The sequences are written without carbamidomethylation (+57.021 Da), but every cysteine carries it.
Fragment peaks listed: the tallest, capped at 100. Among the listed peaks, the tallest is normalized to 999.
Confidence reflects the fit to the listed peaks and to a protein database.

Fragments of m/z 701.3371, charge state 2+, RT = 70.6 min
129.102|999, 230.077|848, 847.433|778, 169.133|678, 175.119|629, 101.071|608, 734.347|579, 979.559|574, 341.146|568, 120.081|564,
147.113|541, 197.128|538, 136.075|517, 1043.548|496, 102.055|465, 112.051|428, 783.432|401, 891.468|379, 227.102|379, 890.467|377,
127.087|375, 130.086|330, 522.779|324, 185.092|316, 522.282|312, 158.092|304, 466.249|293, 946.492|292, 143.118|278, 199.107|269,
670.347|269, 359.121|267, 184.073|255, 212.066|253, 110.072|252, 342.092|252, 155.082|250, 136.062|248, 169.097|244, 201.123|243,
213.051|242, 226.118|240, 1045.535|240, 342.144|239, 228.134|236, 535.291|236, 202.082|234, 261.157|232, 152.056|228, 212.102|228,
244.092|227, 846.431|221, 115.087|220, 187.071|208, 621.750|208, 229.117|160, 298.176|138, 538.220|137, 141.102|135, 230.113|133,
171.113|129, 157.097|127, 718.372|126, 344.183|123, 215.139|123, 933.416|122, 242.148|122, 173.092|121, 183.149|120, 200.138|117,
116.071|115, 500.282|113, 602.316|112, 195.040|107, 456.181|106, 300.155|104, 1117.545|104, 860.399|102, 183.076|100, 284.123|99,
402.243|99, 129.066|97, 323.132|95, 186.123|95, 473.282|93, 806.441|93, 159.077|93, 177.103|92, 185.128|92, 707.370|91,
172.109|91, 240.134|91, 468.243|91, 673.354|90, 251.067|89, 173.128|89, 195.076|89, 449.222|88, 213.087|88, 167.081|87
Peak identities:
230.077 → b2
847.433 → y7
734.347 → y6
979.559 → y9-CH4SO
341.146 → internal NEP
1043.548 → y9
102.055 → imm. E
783.432 → y7-CH4SO
522.779 → y9^2+ isotope
522.282 → y9^2+
946.492 → y8
670.347 → y6-CH4SO
359.121 → b3
212.066 → b2-H2O
342.092 → b3-NH3
213.051 → b2-NH3
202.082 → a2
229.117 → y2-H2O
538.220 → b5-NH3
344.183 → y3
500.282 → y4
456.181 → b4
323.132 → internal NEP-H2O
First choice: DNEPVLSM(+15.99)RPLD
P(correct): 99%
Also possible: none
Precursor mass error: -0.7 ppm
Intensity explained: 31%
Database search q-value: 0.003
Residues whose order the peaks leave open: D1-N2, S7-M8, P10-D12

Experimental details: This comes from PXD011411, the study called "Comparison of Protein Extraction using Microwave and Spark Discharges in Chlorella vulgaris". Organism of origin: Chlorella vulgaris. Sample conditions: material: whole cells; treatment: spark discharge; extract: pellet; time: directly processed. Proteolytic enzyme: trypsin. Spectra were recorded on Q Exactive using HCD fragmentation.